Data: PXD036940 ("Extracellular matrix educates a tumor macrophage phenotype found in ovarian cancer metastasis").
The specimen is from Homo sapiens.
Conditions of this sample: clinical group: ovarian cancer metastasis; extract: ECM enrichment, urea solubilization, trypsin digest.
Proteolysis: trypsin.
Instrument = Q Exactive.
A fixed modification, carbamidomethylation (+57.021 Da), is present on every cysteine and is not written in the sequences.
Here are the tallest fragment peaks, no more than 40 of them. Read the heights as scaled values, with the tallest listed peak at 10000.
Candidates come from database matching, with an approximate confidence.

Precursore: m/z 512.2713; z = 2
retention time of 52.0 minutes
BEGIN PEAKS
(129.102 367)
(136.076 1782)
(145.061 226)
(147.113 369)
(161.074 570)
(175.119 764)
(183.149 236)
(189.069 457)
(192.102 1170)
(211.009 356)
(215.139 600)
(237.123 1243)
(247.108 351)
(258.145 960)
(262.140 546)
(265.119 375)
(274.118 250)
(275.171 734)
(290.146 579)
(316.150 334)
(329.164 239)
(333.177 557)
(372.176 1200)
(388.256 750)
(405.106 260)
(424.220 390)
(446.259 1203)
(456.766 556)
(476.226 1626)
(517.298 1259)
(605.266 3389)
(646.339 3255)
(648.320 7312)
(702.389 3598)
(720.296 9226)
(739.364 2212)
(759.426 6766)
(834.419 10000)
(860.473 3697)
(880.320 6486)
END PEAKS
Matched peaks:
  147.113 y(1)
  275.171 y(2)
  388.256 y(3)
  517.298 y(4)
  646.339 y(5)
  759.426 y(6)
  860.473 y(7)
  265.119 b(2)
  129.102 y(1)-H2O
  258.145 y(2)-NH3
  247.108 b(2)-H2O
  237.123 a(2)
  372.176 internal-LEE
  136.076 immonium Y
Proposed peptides:
  YTLEEIQK 0.99
PTMs: none | Calculated monoisotopic mass: 1022.5284 Da | Bond coverage: 7 of 7 | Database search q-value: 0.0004 | Organism: Homo sapiens | Neutral mass: 1022.528 Da | Specificity: one end was not made by the enzyme | Stretches of unproven order: none